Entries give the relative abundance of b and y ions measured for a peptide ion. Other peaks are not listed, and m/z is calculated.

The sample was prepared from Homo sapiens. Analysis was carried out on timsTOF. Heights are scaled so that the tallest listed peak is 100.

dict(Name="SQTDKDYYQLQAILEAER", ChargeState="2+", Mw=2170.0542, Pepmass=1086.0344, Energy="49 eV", peakList={375.199: (56, "y_3"), 432.173: (100, "b_4"), 504.241: (48, "y_4"), 560.267: (54, "b_5"), 617.325: (47, "y_5"), 675.294: (34, "b_6"), 801.446: (55, "y_7"), 838.358: (40, "b_7"), 929.505: (31, "y_8"), 1129.480: (58, "b_9"), 1170.648: (67, "y_10")})

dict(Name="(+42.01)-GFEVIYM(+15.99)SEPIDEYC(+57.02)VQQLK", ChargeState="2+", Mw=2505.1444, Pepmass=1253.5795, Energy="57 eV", peakList={388.255: (62, "y_3"), 516.314: (84, "y_4"), 588.303: (94, "b_5"), 615.382: (82, "y_5"), 775.413: (77, "y_6"), 985.434: (90, "b_8"), 1067.519: (47, "y_8"), 1182.546: (100, "y_9"), 1392.683: (36, "y_11"), 1521.725: (64, "y_12")})

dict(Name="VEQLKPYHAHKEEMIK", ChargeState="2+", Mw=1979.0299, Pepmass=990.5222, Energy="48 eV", peakList={391.237: (100, "y_3"), 520.280: (66, "y_4"), 598.356: (99, "b_5"), 985.514: (43, "y_8"), 995.531: (96, "b_8"), 1066.568: (33, "b_9")})

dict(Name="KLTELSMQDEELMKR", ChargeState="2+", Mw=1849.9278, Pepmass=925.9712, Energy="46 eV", peakList={434.254: (94, "y_3"), 472.277: (28, "b_4"), 547.338: (100, "y_4"), 585.361: (55, "b_5"), 672.393: (69, "b_6"), 676.381: (97, "y_5"), 805.424: (40, "y_6"), 920.451: (73, "y_7"), 1179.550: (84, "y_9"), 1609.756: (76, "y_13")})

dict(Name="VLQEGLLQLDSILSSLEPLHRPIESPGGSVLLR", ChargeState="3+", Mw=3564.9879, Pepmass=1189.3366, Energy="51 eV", peakList={470.261: (70, "b_4"), 527.282: (13, "b_5"), 640.366: (86, "b_6"), 753.451: (95, "b_7"), 864.499: (100, "y_16(2+)"), 881.509: (71, "b_8"), 929.021: (62, "y_17(2+)"), 994.593: (26, "b_9"), 1229.195: (88, "y_23(2+)"), 1548.874: (73, "y_29(2+)"), 1677.425: (62, "y_31(2+)")})

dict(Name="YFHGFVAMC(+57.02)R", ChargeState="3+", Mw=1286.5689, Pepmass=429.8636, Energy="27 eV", peakList={335.150: (21, "y_2"), 448.198: (12, "b_3"), 466.190: (45, "y_3"), 477.221: (21, "b_8(2+)"), 505.219: (62, "b_4"), 537.227: (44, "y_4"), 636.296: (51, "y_5"), 652.288: (100, "b_5"), 751.356: (59, "b_6")})